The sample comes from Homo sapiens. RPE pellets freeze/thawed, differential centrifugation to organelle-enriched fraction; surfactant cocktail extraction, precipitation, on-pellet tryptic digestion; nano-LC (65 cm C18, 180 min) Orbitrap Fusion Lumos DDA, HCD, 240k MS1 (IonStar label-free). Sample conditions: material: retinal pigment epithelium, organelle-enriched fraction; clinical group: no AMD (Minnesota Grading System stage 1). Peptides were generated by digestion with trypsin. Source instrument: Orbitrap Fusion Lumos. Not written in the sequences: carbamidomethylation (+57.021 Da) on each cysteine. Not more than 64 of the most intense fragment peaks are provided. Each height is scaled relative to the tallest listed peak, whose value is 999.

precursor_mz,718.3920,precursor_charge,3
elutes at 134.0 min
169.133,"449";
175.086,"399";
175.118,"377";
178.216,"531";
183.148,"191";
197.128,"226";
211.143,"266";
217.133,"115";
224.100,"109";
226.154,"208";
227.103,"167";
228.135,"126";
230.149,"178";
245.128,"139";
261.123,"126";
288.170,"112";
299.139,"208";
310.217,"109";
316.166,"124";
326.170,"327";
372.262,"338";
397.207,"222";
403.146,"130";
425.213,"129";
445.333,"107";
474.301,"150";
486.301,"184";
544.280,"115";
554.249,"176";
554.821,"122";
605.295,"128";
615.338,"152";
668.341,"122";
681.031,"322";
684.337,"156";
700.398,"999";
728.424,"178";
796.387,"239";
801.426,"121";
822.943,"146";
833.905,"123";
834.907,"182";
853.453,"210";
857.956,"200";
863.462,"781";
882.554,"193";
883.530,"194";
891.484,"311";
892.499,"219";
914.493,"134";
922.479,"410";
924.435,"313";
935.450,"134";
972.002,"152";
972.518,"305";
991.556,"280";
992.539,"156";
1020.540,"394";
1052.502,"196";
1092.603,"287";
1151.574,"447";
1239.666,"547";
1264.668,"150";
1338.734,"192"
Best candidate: LPVEAFSAVFTKYPESLVR
Reliability: near certain
Molecular formula: C102H157N23O28
Mass error: -1.2 ppm
Share of listed intensity explained: 39%
Bond coverage: 12 of 18
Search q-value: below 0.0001
Precursor neutral mass: 2152.154 Da
Fragment assignments:
169.133,"449" <n/a>;
175.086,"399" <n/a>;
175.118,"377" <y1+>;
178.216,"531" <n/a>;
183.148,"191" <a2+>;
197.128,"226" <n/a>;
211.143,"266" <b2+>;
217.133,"115" <n/a>;
224.100,"109" <n/a>;
226.154,"208" <n/a>;
227.103,"167" <n/a>;
228.135,"126" <n/a>;
230.149,"178" <n/a>;
245.128,"139" <n/a>;
261.123,"126" <n/a>;
288.170,"112" <n/a>;
299.139,"208" <n/a>;
310.217,"109" <n/a>;
316.166,"124" <n/a>;
326.170,"327" <internal-PVE>;
372.262,"338" <n/a>;
397.207,"222" <internal-PVEA>;
403.146,"130" <n/a>;
425.213,"129" <n/a>;
445.333,"107" <n/a>;
474.301,"150" <y4+>;
486.301,"184" <n/a>;
544.280,"115" <n/a>;
554.249,"176" <n/a>;
554.821,"122" <n/a>;
605.295,"128" <n/a>;
615.338,"152" <n/a>;
668.341,"122" <n/a>;
681.031,"322" <n/a>;
684.337,"156" <n/a>;
700.398,"999" <y6+>;
728.424,"178" <n/a>;
796.387,"239" <n/a>;
801.426,"121" <n/a>;
822.943,"146" <n/a>;
833.905,"123" <n/a>;
834.907,"182" <n/a>;
853.453,"210" <n/a>;
857.956,"200" <y15++>;
863.462,"781" <y7+>;
882.554,"193" <n/a>;
883.530,"194" <n/a>;
891.484,"311" <n/a>;
892.499,"219" <n/a>;
914.493,"134" <b9+>;
922.479,"410" <y16++>;
924.435,"313" <n/a>;
935.450,"134" <n/a>;
972.002,"152" <y17++>;
972.518,"305" <n/a>;
991.556,"280" <y8+>;
992.539,"156" <n/a>;
1020.540,"394" <y18++>;
1052.502,"196" <n/a>;
1092.603,"287" <y9+>;
1151.574,"447" <n/a>;
1239.666,"547" <y10+>;
1264.668,"150" <n/a>;
1338.734,"192" <y11+>
Probably co-isolated: GIIWGEDTLM[+15.9949]EYLENPKK (3+), giving y3+ 372.26, y4+ 486.30, y6+ 728.42, y7+ 891.48